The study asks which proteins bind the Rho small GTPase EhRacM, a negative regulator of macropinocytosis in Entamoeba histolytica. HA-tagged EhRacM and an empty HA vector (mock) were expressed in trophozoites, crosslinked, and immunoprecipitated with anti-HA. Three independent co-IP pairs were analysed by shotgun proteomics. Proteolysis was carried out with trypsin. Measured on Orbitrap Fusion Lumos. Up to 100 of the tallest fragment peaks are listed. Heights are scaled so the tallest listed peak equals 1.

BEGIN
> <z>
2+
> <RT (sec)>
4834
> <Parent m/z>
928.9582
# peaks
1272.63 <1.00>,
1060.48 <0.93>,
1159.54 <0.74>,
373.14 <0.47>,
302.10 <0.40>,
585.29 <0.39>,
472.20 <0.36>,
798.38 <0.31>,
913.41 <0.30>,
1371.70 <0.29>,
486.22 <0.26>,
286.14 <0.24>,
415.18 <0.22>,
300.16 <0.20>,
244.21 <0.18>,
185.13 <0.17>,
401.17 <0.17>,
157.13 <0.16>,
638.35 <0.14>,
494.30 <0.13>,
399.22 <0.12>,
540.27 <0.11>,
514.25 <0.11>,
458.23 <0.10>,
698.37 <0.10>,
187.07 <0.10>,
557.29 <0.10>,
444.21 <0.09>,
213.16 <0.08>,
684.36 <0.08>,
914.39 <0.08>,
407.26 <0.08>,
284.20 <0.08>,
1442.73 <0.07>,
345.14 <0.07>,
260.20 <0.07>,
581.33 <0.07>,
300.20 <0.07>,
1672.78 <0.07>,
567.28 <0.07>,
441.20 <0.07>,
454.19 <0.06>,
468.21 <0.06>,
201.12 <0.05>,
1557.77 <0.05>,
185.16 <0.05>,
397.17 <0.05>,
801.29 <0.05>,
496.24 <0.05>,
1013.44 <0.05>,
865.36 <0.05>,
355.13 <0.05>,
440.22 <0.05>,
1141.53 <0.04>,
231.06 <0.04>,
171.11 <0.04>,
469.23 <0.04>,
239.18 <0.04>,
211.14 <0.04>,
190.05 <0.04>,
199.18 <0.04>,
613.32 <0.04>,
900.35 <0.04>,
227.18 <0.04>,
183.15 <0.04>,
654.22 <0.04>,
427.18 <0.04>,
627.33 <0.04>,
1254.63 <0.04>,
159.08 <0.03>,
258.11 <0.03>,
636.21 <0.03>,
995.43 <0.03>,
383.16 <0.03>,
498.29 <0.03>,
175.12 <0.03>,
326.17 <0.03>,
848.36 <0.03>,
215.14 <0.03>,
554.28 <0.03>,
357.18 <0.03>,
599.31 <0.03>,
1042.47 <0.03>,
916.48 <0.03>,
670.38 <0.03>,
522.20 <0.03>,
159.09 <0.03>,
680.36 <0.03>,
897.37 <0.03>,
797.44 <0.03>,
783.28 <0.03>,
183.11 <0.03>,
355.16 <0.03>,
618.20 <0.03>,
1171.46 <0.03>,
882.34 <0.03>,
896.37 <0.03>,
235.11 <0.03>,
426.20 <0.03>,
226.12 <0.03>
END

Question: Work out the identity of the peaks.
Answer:
y(2)	260.20
y(3)	407.26
y(4)	494.30
y(5)	581.33
y(6)	638.35
y(7)	798.38
y(8)	913.41
y(9)	1060.48
y(10)	1159.54
y(11)	1272.63
y(12)	1371.70
y(13)	1442.73
y(14)	1557.77
y(15)	1672.78
b(2)	185.13
b(3)	300.16
b(4)	415.18
b(5)	486.22
b(6)	585.29
b(7)	698.37
b(8)	797.44
y(9)-H2O	1042.47
y(10)-H2O	1141.53
y(11)-H2O	1254.63
b(4)-H2O	397.17
b(5)-H2O	468.21
b(6)-H2O	567.28
b(7)-H2O	680.36
a(2)	157.13
a(5)	458.23
a(6)	557.29
a(7)	670.38
AD-CO internal	159.08
AV internal	171.11
VL-CO internal	185.16
AD internal	187.07
VL internal	213.16
DD internal	231.06
SF internal	235.11
AVL internal	284.20
DAV internal	286.14
ADD internal	302.10
ADDA internal	373.14
DAVL internal	399.22
DDAV internal	401.17
VFDC[+57.0215] internal	522.20

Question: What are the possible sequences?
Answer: IADDAVLVFDC[+57.0215]GSSFIK
Assignment confidence: secure
Next best: none

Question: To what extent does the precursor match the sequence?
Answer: The expected m/z is 928.9586, making the error -0.4 ppm.

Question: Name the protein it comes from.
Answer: Actin, putative (EHI_131230, C4LXI9), residues 513 to 529 (shared; other genes: 1).

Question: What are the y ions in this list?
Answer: y2, y3, y4, y5, y6, y7, y8, y9, y10, y11, y12, y13, y14 and y15.

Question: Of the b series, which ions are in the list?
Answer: b2, b3, b4, b5, b6, b7 and b8.